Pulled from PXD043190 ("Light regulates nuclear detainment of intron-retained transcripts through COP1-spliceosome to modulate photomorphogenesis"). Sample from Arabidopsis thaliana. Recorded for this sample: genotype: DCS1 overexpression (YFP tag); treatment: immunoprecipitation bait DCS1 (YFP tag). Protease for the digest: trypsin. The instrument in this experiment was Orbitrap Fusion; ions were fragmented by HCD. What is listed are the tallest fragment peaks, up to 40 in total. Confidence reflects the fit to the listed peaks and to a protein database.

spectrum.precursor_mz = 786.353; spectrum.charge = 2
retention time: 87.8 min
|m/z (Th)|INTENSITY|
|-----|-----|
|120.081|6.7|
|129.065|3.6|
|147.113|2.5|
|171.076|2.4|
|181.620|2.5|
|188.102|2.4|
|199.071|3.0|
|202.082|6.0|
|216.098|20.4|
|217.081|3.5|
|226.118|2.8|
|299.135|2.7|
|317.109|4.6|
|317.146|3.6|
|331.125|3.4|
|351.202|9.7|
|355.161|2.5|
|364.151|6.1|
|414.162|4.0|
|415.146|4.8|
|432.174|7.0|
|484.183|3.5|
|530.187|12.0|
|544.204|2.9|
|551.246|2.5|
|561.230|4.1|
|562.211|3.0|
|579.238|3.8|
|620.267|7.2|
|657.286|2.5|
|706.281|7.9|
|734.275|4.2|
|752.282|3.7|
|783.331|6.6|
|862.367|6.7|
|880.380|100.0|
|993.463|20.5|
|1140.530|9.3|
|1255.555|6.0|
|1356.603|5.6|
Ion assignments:
147.113  y1 +K
351.202  y3 +GF
620.267  y6 +N(-nh3)GD
783.331  y7 +Y
880.380  y8 +P
993.463  y9 +L
1140.530  y10 +F
1255.555  y11 +D
1356.603  y12 +T
216.098  b2 +TN
317.146  b3 +T
432.174  b4 +D
579.238  b5 +F
862.367  y8-H2O
199.071  b2-NH3
299.135  b3-H2O
414.162  b4-H2O
415.146  b4-NH3
561.230  b5-H2O
562.211  b5-NH3
188.102  a2
551.246  a5
217.081  internal-TD
331.125  internal-NTD
364.151  internal-TDF
530.187  internal-PYN(-nh3)GD
120.081  Imm-F
Likeliest peptide: TNTDFLPYN(-nh3)GDGFK, probability 70%
Measured neutral mass: 1570.691 Da